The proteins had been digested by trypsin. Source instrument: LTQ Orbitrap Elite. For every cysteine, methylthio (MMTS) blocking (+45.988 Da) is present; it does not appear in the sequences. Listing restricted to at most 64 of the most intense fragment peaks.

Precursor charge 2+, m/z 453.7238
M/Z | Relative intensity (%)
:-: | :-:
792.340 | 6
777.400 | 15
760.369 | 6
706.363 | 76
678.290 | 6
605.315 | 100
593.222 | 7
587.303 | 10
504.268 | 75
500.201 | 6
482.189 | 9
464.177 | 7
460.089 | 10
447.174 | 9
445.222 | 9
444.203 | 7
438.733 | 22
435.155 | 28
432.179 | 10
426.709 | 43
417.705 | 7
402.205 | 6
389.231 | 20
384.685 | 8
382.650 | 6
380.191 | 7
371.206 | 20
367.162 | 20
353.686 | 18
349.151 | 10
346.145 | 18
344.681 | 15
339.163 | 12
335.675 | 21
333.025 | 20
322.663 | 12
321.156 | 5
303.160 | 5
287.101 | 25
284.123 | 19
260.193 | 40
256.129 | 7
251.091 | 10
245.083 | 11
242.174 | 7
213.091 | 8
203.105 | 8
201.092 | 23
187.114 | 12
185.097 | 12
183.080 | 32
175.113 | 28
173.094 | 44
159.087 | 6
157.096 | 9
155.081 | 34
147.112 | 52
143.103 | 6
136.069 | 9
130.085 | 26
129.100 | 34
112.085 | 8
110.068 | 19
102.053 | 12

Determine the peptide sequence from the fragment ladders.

At charge 2+, a precursor m/z of 453.7238 gives a neutral mass of 905.433 Da.

With water plus a proton (19.018) as the starting point, the y ladder from the C-terminus reads:
y1 147.112: +128.094 = K
y2 260.193: +113.081 = L/I
y4 504.268: +244.075 = a gap (could be D + E, or M(+15.99) + P, in either order)
y5 605.315: +101.047 = T
y6 706.363: +101.048 = T
y7 777.400: +71.037 = A
From the last y ion to the whole peptide (MH+): 129.04 = E

Together the steps give EATT[244.075]LK, with each open stretch written as its mass. Each L may be isoleucine.

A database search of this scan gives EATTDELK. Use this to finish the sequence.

The gap of 244.075 is DE, calculated 244.070.
Peptide mass: 905.434 Da (calculated).

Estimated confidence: very strong
Fragment ions: y5 = 605.32; y6 = 706.36; y4 = 504.27; y1 = 147.11; a2 = 173.09; y2 = 260.19; b2-H2O = 183.08; y1-NH3 = 130.09; b3-H2O = 284.12; y6²⁺ = 353.69; y7 = 777.40; y6-H2O²⁺ = 344.68; a1 = 102.05; y5-H2O = 587.30; internal TTDE = 447.17; y7-NH3 = 760.37; b5-H2O = 500.20; y5²⁺ = 303.16